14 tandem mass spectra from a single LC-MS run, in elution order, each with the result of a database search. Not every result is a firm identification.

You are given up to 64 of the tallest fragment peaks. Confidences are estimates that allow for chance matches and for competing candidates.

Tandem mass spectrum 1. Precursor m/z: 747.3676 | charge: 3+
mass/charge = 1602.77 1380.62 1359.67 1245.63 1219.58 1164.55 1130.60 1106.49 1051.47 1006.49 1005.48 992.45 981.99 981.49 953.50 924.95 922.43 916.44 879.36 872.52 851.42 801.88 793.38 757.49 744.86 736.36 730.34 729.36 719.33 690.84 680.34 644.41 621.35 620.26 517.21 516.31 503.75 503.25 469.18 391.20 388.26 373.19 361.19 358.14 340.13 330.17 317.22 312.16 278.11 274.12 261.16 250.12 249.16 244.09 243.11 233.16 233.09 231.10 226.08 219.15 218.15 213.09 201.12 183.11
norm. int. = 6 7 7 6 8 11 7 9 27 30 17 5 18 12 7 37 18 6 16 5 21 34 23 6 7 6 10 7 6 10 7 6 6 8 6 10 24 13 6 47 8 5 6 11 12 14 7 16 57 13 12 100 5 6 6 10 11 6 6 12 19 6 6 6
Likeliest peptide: NYIFVNENDEEDLKQAVAK at M+1
Assignment confidence: 0.99
Alternative assignments: none in contention
Interpreted peaks:
* 250.12 = a_2
* 278.11 = b_2
* 391.20 = b_3
* 924.95 = y_16^2
* 801.88 = y_14^2
* 851.42 = y_15^2
* 218.15 = y_2
* 981.99 = y_17^2 M+1
* 261.16 = internal IF
* 981.49 = y_17^2
* 516.31 = y_5
* 233.16 = internal IF-CO
* 388.26 = y_4
* 1359.67 = y_12
* 744.86 = y_13^2
* 680.34 = y_12^2
* 317.22 = y_3
* 1130.60 = y_10
* 644.41 = y_6
* 757.49 = y_7
* 244.09 = internal NE
* 1245.63 = y_11
* 916.44 = y_16-NH3^2
* 201.12 = y_2-NH3
* 1602.77 = y_14
* 226.08 = internal NE-H2O
* 361.19 = internal FVN
* 872.52 = y_8
* 373.19 = b_3-H2O

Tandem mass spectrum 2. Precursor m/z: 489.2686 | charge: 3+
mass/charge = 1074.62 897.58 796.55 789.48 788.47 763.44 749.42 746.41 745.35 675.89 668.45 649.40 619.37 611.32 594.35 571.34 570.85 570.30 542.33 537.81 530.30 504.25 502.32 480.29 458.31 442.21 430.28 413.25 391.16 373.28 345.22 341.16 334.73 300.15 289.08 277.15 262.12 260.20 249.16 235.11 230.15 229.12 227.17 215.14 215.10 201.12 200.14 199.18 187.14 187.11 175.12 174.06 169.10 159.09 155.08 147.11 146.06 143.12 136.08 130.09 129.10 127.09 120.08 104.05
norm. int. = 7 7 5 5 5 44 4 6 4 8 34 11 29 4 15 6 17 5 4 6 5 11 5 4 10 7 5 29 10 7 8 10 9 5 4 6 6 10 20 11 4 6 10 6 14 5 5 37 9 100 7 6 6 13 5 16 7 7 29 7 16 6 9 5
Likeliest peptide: no reliable match

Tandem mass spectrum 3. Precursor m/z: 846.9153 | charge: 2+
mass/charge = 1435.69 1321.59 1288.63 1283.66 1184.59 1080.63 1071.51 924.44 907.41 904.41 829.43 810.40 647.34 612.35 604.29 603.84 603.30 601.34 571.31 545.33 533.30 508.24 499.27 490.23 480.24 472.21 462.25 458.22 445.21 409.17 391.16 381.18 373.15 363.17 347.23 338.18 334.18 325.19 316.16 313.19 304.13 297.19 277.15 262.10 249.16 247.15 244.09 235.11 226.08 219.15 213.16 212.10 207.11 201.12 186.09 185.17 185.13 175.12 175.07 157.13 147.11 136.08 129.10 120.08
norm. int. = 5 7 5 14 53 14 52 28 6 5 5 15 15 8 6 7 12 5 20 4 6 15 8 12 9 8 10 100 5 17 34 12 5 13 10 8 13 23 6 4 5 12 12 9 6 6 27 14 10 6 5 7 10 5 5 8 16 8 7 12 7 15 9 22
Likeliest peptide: SSSFVLFNYNADSIK at M+1
Assignment confidence: 0.99
Alternative assignments: none in contention
Interpreted peaks:
* 1184.59 = y_10
* 1071.51 = y_9
* 391.16 = b_4-H2O
* 924.44 = y_8
* 244.09 = b_3-H2O
* 120.08 = imm. F
* 409.17 = b_4
* 647.34 = y_6
* 136.08 = imm. Y
* 810.40 = y_7
* 508.24 = b_5
* 1283.66 = y_11
* 235.11 = internal SF
* 334.18 = internal SFV
* 381.18 = a_4
* 490.23 = b_5-H2O
* 462.25 = y_4
* 207.11 = internal SF-CO
* 347.23 = y_3
* 129.10 = y_1-H2O
* 480.24 = a_5
* 262.10 = b_3
* 185.17 = internal VL-CO
* 147.11 = y_1
* 175.07 = b_2
* 533.30 = y_5
* 247.15 = internal FV
* 219.15 = internal FV-CO
* 316.16 = internal SFV-H2O
* 907.41 = y_8-NH3
* 213.16 = internal VL
* 201.12 = internal SI
* 186.09 = internal NA

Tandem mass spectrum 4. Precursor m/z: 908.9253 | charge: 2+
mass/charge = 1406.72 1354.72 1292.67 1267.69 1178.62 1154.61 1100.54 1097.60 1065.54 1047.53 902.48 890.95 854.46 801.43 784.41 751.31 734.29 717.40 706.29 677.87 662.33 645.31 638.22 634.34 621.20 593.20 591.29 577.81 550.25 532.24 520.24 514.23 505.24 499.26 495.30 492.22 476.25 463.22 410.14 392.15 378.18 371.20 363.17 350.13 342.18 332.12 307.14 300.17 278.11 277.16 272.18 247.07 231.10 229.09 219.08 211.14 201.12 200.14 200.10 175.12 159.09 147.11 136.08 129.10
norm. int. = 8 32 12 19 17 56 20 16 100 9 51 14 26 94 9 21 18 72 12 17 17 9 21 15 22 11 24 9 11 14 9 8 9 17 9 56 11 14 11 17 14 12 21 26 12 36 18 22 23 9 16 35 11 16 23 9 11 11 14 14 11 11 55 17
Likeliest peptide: DMYNNIYTPLVNAC(+57.02)K at M+1
Assignment confidence: 0.99
Alternative assignments: none in contention
Interpreted peaks:
* 1065.54 = y_9
* 801.43 = y_7
* 492.22 = y_4
* 136.08 = imm. Y
* 902.48 = y_8
* 247.07 = b_2
* 591.29 = y_5
* 278.11 = internal YN
* 219.08 = a_2
* 621.20 = b_5-NH3
* 751.31 = b_6
* 638.22 = b_5
* 734.29 = b_6-NH3
* 307.14 = y_2
* 129.10 = y_1-H2O
* 1178.62 = y_10
* 392.15 = internal YNN
* 229.09 = internal NN
* 378.18 = y_3
* 342.18 = internal NNI
* 1292.67 = y_11
* 410.14 = b_3
* 147.11 = y_1
* 1047.53 = y_9-H2O
* 505.24 = internal YNNI
* 211.14 = internal PL
* 277.16 = internal IY
* 495.30 = internal PLVNA
* 1406.72 = y_12

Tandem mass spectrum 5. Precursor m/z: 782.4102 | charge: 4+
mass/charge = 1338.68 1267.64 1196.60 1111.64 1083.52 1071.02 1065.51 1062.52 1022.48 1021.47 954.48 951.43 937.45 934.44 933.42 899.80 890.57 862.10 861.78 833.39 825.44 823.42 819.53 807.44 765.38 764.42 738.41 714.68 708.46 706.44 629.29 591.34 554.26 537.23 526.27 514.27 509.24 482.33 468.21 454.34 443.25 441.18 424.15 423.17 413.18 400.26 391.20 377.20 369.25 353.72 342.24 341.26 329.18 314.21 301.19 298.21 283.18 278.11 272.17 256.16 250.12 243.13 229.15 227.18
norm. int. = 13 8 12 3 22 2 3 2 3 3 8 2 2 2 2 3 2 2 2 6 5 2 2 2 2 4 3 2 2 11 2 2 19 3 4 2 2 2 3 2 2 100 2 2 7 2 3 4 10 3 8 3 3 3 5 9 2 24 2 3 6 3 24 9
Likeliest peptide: LGIMILDEVPAVNTENYNNDLLENHKR at M+2
Assignment confidence: 0.55
Alternative assignments: none in contention
Interpreted peaks:
* 1022.48 = y_17^2
* 738.41 = b_7-H2O
* 937.45 = y_15^2
* 1071.02 = y_18^2
* 765.38 = y_12^2
* 1062.52 = y_18-NH3^2

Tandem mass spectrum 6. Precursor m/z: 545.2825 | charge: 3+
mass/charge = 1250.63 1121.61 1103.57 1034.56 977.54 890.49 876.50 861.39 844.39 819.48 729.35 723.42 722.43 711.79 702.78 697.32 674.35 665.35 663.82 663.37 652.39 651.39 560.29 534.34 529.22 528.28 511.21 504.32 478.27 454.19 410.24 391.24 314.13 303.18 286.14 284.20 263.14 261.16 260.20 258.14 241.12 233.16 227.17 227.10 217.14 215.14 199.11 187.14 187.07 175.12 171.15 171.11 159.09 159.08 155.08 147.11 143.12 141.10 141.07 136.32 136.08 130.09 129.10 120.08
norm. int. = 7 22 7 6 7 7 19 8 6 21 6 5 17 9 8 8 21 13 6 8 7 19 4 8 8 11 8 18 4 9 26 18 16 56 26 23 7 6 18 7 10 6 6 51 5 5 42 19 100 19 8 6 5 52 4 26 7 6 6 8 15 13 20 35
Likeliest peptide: DAVPESGTGPAFLMIK at M+1
Assignment confidence: 0.99
Alternative assignments: none in contention
Interpreted peaks:
* 187.07 = b_2
* 159.08 = a_2
* 227.10 = internal PE
* 199.11 = internal PE-CO
* 120.08 = imm. F
* 147.11 = y_1
* 410.24 = y_7^2
* 286.14 = b_3
* 1121.61 = y_11
* 674.35 = y_13^2
* 819.48 = y_7
* 129.10 = y_1-H2O
* 876.50 = y_8
* 651.39 = y_5
* 504.32 = y_4
* 260.20 = y_2
* 391.24 = y_3
* 722.43 = y_6
* 314.13 = internal PES
* 665.35 = y_13-H2O^2
* 130.09 = y_1-NH3
* 529.22 = internal PESGTG
* 258.14 = a_3
* 977.54 = y_9
* 1250.63 = y_12
* 143.12 = internal AV-CO
* 1034.56 = y_10
* 233.16 = internal FL-CO
* 171.11 = internal AV
* 261.16 = internal FL
* 155.08 = internal GP
* 560.29 = internal PAFLM

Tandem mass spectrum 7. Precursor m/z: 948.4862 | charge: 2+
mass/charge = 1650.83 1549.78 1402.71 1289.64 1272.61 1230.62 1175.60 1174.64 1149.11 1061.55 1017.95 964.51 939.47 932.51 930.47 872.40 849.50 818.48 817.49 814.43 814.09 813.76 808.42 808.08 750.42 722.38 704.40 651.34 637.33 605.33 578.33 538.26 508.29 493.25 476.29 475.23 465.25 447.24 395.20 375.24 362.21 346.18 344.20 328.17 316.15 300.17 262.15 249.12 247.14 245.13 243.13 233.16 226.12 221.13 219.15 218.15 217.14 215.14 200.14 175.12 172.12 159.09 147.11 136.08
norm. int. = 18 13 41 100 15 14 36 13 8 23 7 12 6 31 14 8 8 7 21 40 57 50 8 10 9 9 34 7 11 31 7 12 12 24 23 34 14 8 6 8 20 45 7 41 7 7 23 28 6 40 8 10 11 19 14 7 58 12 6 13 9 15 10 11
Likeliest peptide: MITFINNEDIVETISR at M+1
Assignment confidence: 0.99
Alternative assignments: none in contention
Interpreted peaks:
* 1289.64 = y_11
* 217.14 = a_2
* 346.18 = b_3
* 1402.71 = y_12
* 328.17 = b_3-H2O
* 245.13 = b_2
* 1175.60 = y_10
* 475.23 = b_4-H2O
* 704.40 = y_6
* 932.51 = y_8
* 605.33 = y_5
* 249.12 = internal TF
* 493.25 = b_4
* 262.15 = y_2
* 1061.55 = y_9
* 817.49 = y_7
* 362.21 = internal ITF
* 221.13 = internal TF-CO
* 1650.83 = y_14
* 465.25 = a_4
* 1549.78 = y_13
* 175.12 = y_1
* 215.14 = internal IT
* 375.24 = y_3
* 344.20 = internal ITF-H2O
* 939.47 = parent-NH3^2

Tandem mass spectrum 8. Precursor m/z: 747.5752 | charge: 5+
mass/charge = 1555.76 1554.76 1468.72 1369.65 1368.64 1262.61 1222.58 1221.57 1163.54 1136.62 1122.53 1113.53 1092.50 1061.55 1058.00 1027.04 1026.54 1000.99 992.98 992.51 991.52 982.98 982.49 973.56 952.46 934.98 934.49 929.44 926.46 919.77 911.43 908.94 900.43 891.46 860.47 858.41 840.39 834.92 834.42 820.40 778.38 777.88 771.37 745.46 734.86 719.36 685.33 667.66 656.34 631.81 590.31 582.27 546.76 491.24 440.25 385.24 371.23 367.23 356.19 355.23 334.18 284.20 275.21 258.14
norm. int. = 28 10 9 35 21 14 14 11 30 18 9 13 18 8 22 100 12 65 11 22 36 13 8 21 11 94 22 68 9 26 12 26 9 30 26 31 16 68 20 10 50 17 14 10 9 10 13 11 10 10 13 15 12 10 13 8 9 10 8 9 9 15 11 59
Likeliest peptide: KPDIMADSAYAVLIQNPSTC(+57.02)TGNFYIDEDILKK at M+3
Assignment confidence: 0.90
Alternative assignments: none in contention
Interpreted peaks:
* 929.44 = b_9
* 1000.99 = y_17^2
* 858.41 = b_8
* 1163.54 = b_11
* 860.47 = y_7
* 908.94 = y_15^2
* 1058.00 = y_18^2
* 973.56 = y_8
* 1092.50 = b_10
* 1136.62 = y_9
* 840.39 = b_8-H2O
* 582.27 = b_11^2
* 284.20 = internal AVL
* 1262.61 = b_12
* 771.37 = b_7
* 1113.53 = y_19-NH3^2
* 546.76 = b_10^2
* 911.43 = b_9-H2O
* 667.66 = y_17^3
* 275.21 = y_2
* 952.46 = y_16^2
* 656.34 = b_6
* 631.81 = b_12^2
* 355.23 = internal LIQ
* 900.43 = y_15-NH3^2
* 334.18 = internal YAV
* 356.19 = internal IQN

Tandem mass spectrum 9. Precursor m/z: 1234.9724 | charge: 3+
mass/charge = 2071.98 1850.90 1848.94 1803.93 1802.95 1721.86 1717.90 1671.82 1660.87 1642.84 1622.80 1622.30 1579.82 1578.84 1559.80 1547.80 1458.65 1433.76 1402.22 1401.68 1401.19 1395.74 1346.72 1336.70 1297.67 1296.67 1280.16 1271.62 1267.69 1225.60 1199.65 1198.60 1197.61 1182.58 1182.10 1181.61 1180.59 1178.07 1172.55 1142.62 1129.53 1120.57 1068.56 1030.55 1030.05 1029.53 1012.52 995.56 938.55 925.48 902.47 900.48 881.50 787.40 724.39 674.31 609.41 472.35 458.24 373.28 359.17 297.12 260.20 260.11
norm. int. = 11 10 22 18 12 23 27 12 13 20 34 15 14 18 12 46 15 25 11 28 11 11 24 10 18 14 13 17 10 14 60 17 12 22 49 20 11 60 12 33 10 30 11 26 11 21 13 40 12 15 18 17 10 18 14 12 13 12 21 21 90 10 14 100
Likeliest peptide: MQVVTDLLEIKEENPIMGINSFGFGGSNAHVIIK at M+2
Assignment confidence: 0.99
Alternative assignments: none in contention
Interpreted peaks:
* 260.11 = b_2
* 359.17 = b_3
* 1199.65 = y_12
* 1547.80 = y_15
* 995.56 = y_10
* 1142.62 = b_10
* 1401.68 = b_26-H2O^2
* 1717.90 = y_17
* 1433.76 = y_14
* 1346.72 = y_13
* 1721.86 = b_15-H2O
* 1848.94 = y_18
* 458.24 = b_4
* 373.28 = y_3
* 1029.53 = b_9
* 1642.84 = b_14
* 787.40 = b_7
* 1271.62 = b_23-NH3^2
* 900.48 = b_8
* 260.20 = y_2
* 1280.16 = b_23^2
* 1660.87 = y_16
* 609.41 = y_5
* 938.55 = y_9
* 674.31 = b_6
* 472.35 = y_4
* 1030.05 = y_20^2
* 1068.56 = b_19-H2O^2
* 1336.70 = y_25^2

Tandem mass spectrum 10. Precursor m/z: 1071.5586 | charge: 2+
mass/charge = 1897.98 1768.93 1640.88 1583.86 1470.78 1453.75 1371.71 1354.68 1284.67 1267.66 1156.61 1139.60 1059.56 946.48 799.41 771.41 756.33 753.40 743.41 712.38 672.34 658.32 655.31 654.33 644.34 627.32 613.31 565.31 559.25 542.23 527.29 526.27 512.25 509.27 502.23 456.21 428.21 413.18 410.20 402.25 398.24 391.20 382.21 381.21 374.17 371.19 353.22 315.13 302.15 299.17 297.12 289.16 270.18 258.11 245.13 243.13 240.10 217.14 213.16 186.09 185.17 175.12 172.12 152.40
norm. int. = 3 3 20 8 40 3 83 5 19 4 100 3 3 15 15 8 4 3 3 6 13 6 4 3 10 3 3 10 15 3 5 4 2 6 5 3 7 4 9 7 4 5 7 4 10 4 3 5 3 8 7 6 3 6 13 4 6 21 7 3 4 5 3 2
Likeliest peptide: MIEQGLVSQPIFSFYLNR
Assignment confidence: 0.75
Alternative assignments: none in contention
Interpreted peaks:
* 1156.61 = y_9
* 1371.71 = y_11
* 1470.78 = y_12
* 217.14 = a_2
* 1640.88 = y_14
* 1284.67 = y_10
* 559.25 = b_5
* 946.48 = y_7
* 799.41 = y_6
* 245.13 = b_2
* 672.34 = b_6
* 565.31 = y_4
* 374.17 = b_3
* 644.34 = a_6
* 299.17 = internal QGL
* 771.41 = b_7
* 1583.86 = y_13
* 402.25 = y_3
* 428.21 = internal IEQG
* 297.12 = internal EQG-H2O
* 213.16 = internal LV
* 712.38 = y_5
* 240.10 = internal EQ-H2O
* 258.11 = internal EQ
* 289.16 = y_2
* 1354.68 = y_11-NH3
* 175.12 = y_1
* 502.23 = b_4
* 315.13 = internal EQG
* 391.20 = internal YLN
* 655.31 = b_6-NH3
* 243.13 = internal IE
* 398.24 = internal QGLV
* 185.17 = internal LV-CO
* 1267.66 = y_10-NH3
* 371.19 = internal IEQ
* 1139.60 = y_9-NH3
* 1768.93 = y_15
* 270.18 = internal GLV
* 1059.56 = y_8
* 542.23 = b_5-NH3
* 1453.75 = y_12-NH3
* 654.33 = b_6-H2O
* 186.09 = internal QG
* 1897.98 = y_16
* 743.41 = a_7
* 753.40 = b_7-H2O

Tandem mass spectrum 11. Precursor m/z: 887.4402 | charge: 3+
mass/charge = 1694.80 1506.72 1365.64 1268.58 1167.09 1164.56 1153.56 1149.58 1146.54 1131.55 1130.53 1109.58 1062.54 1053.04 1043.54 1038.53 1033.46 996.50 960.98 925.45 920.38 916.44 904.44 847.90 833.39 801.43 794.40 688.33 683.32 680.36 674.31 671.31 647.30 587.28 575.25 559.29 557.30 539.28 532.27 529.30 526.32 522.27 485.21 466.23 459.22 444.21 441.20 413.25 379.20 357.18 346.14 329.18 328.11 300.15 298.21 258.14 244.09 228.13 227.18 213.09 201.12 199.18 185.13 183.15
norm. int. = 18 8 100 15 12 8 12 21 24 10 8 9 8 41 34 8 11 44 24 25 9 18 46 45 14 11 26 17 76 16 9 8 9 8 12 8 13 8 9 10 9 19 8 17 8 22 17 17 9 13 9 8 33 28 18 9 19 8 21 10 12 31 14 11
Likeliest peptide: IISNM(+15.99)ELDFTIPDDLMNTLSTMK at M+2
Assignment confidence: 0.60
Alternative assignments: IISNMELDFTIP(+15.99)DDLMNTLSTMK at M+2, probability 0.25
Interpreted peaks for the first candidate:
* 1365.64 = y_12
* 683.32 = y_12^2
* 328.11 = internal PDD
* 199.18 = a_2
* 794.40 = y_7
* 925.45 = y_8
* 227.18 = b_2
* 466.23 = y_4
* 441.20 = internal IPDD
* 680.36 = y_6
* 1268.58 = y_11
* 1153.56 = y_10
* 674.31 = y_12-H2O^2
* 379.20 = y_3
* 1038.53 = y_9
* 329.18 = internal NTL

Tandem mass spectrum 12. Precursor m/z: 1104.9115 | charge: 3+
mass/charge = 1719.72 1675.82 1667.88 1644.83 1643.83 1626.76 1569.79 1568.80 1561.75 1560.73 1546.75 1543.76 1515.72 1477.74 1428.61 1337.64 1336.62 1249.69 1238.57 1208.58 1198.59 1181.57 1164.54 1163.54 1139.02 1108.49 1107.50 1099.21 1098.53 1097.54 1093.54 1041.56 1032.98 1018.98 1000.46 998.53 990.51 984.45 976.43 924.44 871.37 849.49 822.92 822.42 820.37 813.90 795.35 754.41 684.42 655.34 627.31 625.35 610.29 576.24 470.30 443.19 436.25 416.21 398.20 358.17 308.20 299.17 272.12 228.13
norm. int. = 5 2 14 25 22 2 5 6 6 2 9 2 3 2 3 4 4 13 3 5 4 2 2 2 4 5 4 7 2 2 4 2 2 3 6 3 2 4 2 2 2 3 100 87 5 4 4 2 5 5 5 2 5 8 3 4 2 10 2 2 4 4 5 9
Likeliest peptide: DGVQNLEDLLTKLEVPPIQDEDLNTNFLK at M+2
Assignment confidence: 0.90
Alternative assignments: none in contention
Interpreted peaks:
* 822.92 = y_14^2 M+1
* 822.42 = y_14^2
* 1644.83 = y_14 M+1
* 1643.83 = y_14
* 1667.88 = b_15
* 228.13 = internal VQ
* 1546.75 = y_13
* 1568.80 = b_14
* 655.34 = b_12-NH3^2
* 1208.58 = y_10
* 627.31 = b_6
* 272.12 = b_3
* 610.29 = b_6-NH3
* 1337.64 = y_11 M+1
* 813.90 = y_14-NH3^2
* 1093.54 = y_9
* 984.45 = b_9
* 1198.59 = b_11
* 1336.62 = y_11
* 308.20 = internal PPI
* 849.49 = y_7
* 470.30 = internal KLEV
* 1097.54 = b_10
* 1181.57 = b_11-NH3
* 436.25 = internal PPIQ
* 871.37 = b_8

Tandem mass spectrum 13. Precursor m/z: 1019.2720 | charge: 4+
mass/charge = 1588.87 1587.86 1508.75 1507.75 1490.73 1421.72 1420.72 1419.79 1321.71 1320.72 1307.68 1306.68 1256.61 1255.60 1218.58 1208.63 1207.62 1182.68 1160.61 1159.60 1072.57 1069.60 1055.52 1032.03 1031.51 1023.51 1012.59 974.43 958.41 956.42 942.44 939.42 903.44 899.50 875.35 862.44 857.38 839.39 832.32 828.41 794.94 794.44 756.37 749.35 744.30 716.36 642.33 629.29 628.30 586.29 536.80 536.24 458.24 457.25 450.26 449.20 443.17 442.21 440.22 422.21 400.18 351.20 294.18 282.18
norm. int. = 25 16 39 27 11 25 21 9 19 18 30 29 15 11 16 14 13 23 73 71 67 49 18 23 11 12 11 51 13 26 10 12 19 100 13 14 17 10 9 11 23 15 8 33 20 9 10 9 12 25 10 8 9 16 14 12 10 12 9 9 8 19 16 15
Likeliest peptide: VVPTEDSVDIYPSSQWMDVSQLAAATVLGIPSNQINVK at M+2
Assignment confidence: 0.60
Alternative assignments: none in contention
Interpreted peaks:
* 899.50 = y_8
* 1069.60 = y_10
* 1182.68 = y_11
* 1055.52 = b_10
* 1218.58 = b_11
* 450.26 = y_8^2
* 942.44 = b_9

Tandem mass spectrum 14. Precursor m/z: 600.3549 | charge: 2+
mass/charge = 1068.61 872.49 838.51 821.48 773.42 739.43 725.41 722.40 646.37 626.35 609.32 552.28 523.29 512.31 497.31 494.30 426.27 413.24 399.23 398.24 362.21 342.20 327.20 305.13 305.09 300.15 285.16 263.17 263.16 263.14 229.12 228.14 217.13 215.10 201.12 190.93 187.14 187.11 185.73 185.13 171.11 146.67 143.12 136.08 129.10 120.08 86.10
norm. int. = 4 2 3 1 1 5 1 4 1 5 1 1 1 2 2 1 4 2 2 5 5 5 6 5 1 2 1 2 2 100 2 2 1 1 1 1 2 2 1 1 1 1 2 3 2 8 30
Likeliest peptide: LDLAVNLVVPF
Assignment confidence: 0.99
Alternative assignments: none in contention
Interpreted peaks:
* 263.14 = y_2
* 86.10 = imm. L/I
* 120.08 = imm. F
* 327.20 = internal VNL
* 739.43 = b_7
* 398.24 = internal LAVN
* 626.35 = b_6
* 362.21 = y_3
* 342.20 = b_3
* 1068.61 = y_10-H2O
* 426.27 = internal VNLV
* 722.40 = b_7-NH3
* 838.51 = b_8
* 229.12 = b_2
* 413.24 = b_4
* 143.12 = internal AV-CO
* 512.31 = b_5
* 300.15 = internal DLA
* 228.14 = internal NL
* 821.48 = b_8-NH3
* 285.16 = internal AVN
* 171.11 = internal AV
* 609.32 = b_6-NH3
* 185.13 = internal LA
* 201.12 = a_2
* 494.30 = b_5-H2O

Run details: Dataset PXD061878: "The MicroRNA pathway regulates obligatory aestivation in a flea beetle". The sample was obtained from Psylliodes chrysocephalus. Digestion was done with trypsin. The instrument was Q Exactive, and the fragmentation method was HCD.